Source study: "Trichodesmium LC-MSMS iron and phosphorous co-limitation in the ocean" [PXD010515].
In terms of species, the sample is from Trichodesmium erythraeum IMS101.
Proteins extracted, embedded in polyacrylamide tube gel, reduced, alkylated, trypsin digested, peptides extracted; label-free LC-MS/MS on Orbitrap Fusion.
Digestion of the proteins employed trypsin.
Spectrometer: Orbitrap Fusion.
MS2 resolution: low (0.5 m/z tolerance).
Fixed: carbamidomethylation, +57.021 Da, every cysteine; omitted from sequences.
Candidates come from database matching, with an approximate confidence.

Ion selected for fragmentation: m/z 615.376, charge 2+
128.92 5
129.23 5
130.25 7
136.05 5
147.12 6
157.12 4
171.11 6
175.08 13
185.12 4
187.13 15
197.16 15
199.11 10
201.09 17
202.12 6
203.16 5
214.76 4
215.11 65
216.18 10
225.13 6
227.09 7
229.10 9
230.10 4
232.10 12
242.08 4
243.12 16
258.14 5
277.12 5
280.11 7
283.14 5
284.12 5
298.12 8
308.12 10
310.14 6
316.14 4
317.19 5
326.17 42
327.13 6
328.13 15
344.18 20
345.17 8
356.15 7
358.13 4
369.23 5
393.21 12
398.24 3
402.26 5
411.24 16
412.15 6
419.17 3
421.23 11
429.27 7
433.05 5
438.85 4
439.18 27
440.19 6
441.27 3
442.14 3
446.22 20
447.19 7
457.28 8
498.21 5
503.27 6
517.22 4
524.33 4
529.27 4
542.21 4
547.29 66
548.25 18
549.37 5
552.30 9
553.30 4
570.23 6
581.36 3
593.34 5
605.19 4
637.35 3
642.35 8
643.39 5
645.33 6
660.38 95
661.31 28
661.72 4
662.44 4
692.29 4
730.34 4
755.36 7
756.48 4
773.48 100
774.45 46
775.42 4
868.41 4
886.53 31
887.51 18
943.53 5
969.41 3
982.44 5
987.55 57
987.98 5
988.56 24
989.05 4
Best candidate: EITLLLTTIGR (near certain)
Modified residues: none
Formula: C55H100N14O17
Backbone bonds with an ion: 9 of 10
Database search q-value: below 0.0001
Observed mass: 1228.737 Da
Ion assignments: 773.48 y7; 660.38 y6; 547.29 y5; 215.11 a2; 987.55 y9; 774.45 y7 iso1; 326.17 b3-H2O; 886.53 y8; 661.31 y6 iso1; 439.18 b4-H2O; 446.22 y4; 344.18 b3; 887.51 y8 iso1; 548.25 y5 iso1; 243.12 b2; 328.13 y3-NH3; 175.08 y1; 232.10 y2; 552.30 b5-H2O; 457.28 b4; 345.17 y3; 642.35 y6-H2O; 447.19 y4 iso1; 440.19 b4-H2O iso1; 570.23 b5; 225.13 b2-H2O; 157.12 y1-H2O; 553.30 b5-H2O iso1; 529.27 y5-H2O; 316.14 a3